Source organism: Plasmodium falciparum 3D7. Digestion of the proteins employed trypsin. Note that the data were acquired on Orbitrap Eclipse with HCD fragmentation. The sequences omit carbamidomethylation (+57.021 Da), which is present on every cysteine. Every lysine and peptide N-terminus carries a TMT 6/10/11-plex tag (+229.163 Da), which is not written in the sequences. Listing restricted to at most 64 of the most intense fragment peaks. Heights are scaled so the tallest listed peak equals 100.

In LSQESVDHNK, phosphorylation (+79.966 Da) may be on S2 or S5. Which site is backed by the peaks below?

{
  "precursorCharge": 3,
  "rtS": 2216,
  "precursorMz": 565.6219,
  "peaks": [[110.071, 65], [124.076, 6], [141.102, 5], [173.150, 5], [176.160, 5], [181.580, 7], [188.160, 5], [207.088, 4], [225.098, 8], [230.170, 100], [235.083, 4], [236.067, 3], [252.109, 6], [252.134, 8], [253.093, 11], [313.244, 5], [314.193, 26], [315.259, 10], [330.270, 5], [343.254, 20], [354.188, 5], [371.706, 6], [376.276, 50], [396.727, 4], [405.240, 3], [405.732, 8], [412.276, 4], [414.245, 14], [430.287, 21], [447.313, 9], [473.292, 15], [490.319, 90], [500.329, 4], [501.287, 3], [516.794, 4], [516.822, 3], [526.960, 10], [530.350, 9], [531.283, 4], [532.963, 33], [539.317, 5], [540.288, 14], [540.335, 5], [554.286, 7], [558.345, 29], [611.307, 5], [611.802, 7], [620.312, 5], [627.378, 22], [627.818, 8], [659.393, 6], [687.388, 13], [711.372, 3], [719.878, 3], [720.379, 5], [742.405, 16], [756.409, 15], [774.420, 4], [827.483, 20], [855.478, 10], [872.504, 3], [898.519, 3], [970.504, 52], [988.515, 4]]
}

Ion evidence (b2 at 430.287, b3 at 558.345 and b4 at 687.388) fits S5, not S2. S5 is the site: LSQES[+79.9663]VDHNK.

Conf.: 0.99
Marked peaks: y1 at 376.28, y2 at 490.32, y3 at 627.38, y3^2+ at 314.19, y4 at 742.41, y4^2+ at 371.71, b1 at 343.25, b2 at 430.29, b3 at 558.35, b4 at 687.39, y2-NH3 at 473.29, y9-H3PO4^2+ at 627.82, b2-H2O at 412.28, b3-H2O at 540.34, b5-H3PO4 at 756.41, b6-H3PO4 at 855.48, b7-H3PO4 at 970.50, b8-H3PO4^2+ at 554.29, b9-H3PO4^2+ at 611.31, a1 at 315.26, a3 at 530.35, a4 at 659.39, prec-H3PO4^3+ at 532.96, int DH-CO at 225.10, int HN at 252.11, int DH at 253.09, Imm-H at 110.07, cleaved tag at 230.17